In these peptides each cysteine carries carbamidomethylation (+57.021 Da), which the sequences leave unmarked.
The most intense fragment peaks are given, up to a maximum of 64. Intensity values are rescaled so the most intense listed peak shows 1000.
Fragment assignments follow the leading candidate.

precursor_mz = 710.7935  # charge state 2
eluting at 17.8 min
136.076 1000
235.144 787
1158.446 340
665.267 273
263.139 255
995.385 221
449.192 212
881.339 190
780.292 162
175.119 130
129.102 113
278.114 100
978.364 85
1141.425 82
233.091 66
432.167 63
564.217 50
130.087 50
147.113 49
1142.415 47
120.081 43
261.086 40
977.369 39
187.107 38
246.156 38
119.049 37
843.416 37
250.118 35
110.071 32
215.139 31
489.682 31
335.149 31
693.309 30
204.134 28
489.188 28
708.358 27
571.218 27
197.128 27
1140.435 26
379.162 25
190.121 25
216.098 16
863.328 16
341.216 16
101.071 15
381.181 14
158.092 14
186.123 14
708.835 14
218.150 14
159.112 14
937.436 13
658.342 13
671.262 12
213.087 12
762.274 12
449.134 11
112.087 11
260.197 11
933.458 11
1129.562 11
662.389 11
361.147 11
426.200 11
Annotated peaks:
| m/z | ion |
|---|---|
| 175.119 | y1 +R |
| 335.149 | y2 +C |
| 449.192 | y3 +N |
| 564.217 | y4 +D |
| 665.267 | y5 +T |
| 780.292 | y6 +D |
| 881.339 | y7 +T |
| 995.385 | y8 +N |
| 1158.446 | y9 +Y |
| 263.139 | b2 +YV |
| 426.200 | b3 +Y |
| 158.092 | y1-NH3 |
| 432.167 | y3-NH3 |
| 863.328 | y7-H2O |
| 977.369 | y8-H2O |
| 978.364 | y8-NH3 |
| 489.188 | y8-H2O++ |
| 489.682 | y8-NH3++ |
| 1140.435 | y9-H2O |
| 1141.425 | y9-NH3 |
| 571.218 | y9-NH3++ |
| 235.144 | a2 |
| 216.098 | internal-NT |
| 250.118 | internal-YN-CO |
| 278.114 | internal-YN |
| 361.147 | internal-YNT-H2O |
| 379.162 | internal-YNT |
| 112.087 | imm. R-NH3 |
| 136.076 | imm. Y |
Leading candidate: YVYNTDTDNCR
Probability: 99%
Calculated mass: 1419.5725 Da | Precursor mass error: -0.0 ppm | Intensity explained: 81% | Cleavages seen: 9 of 10 | Protein's organism: Homo sapiens | Precursor neutral mass: 1419.572 Da

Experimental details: Species: Homo sapiens. Fragmentation by HCD.